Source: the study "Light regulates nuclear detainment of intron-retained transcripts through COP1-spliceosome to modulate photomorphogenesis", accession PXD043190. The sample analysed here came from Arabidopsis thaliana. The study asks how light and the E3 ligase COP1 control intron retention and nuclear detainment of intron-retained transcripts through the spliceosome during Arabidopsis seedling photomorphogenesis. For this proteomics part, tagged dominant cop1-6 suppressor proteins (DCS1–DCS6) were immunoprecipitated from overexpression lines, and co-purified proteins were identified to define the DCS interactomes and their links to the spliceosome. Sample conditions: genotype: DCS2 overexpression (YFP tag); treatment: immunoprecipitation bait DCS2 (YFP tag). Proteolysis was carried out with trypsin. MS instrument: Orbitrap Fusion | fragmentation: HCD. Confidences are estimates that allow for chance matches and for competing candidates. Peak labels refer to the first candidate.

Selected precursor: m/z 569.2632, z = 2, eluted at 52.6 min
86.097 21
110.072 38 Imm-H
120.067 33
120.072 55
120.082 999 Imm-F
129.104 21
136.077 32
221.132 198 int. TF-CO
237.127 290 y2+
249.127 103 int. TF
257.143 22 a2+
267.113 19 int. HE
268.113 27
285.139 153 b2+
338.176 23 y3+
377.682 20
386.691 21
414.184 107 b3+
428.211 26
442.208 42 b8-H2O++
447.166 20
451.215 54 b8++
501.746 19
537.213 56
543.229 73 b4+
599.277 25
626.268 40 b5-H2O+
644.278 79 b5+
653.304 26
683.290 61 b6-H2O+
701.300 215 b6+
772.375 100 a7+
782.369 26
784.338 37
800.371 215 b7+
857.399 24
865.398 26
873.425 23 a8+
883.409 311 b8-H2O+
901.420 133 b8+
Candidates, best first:
1. FHEETGVTFA (almost certain, 99%)
PTMs: none; Chemical formula: C52H72N12O17; Theoretical neutral mass: 1136.5138 Da; Precursor mass error: -1.7 ppm; Share of listed intensity explained: 87%; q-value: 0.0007; Observed mass: 1136.512 Da; Termini: one end was not made by the enzyme; Residues whose order the peaks leave open: F1-H2, F9-A10